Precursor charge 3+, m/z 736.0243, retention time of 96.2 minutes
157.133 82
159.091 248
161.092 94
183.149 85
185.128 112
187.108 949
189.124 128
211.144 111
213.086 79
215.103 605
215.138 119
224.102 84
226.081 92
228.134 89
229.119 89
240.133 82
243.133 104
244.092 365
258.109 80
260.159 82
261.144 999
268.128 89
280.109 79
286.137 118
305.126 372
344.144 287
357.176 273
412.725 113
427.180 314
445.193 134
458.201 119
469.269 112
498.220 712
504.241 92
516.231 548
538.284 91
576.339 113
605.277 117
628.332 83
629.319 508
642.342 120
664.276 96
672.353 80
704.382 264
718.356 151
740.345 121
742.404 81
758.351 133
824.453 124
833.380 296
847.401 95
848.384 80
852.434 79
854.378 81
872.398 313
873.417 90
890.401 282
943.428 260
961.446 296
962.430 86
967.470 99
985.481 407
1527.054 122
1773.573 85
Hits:
1) DVETAIENIPSLC[Carbamidomethyl]FLDGALE (90%)
Modified residues: carbamidomethylation on C13
Chemical formula: C96H152N22O35S
Theoretical neutral mass: 2205.0511 Da
Precursor mass error: -0.0 ppm
Backbone bonds with an ion: 9 of 19
Organism: Psylliodes chrysocephalus
Observed mass: 2205.051 Da
Stretches of unproven order: D1-V2, P10-A18, L19-E20
Ion assignments:
  261.144 y2
  187.108 a2
  498.220 b5-18
  215.103 b2
  516.231 b5
  629.319 b6
  985.481 b9
  244.092 internal EN
  427.180 b4-18
  872.398 b8
  344.144 b3
  357.176 internal IEN
  718.356 internal PSLC[Carbamidomethyl]FL
  445.193 b4
  758.351 b7
  740.345 b7-18
  286.137 internal LDG
  605.277 internal PSLC[Carbamidomethyl]F
  185.128 internal AI
  211.144 internal IP
  243.133 y2-18
  967.470 b9-18
  226.081 internal EN-18
  229.119 internal VE
  228.134 internal NI
  183.149 internal IP-28
  157.133 internal AI-28
  854.378 b8-18

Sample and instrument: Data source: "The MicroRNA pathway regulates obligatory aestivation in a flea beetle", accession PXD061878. The sample analysed here came from Psylliodes chrysocephalus. The proteins underwent trypsin digestion. MS2 spectra: HCD, acquired on Q Exactive.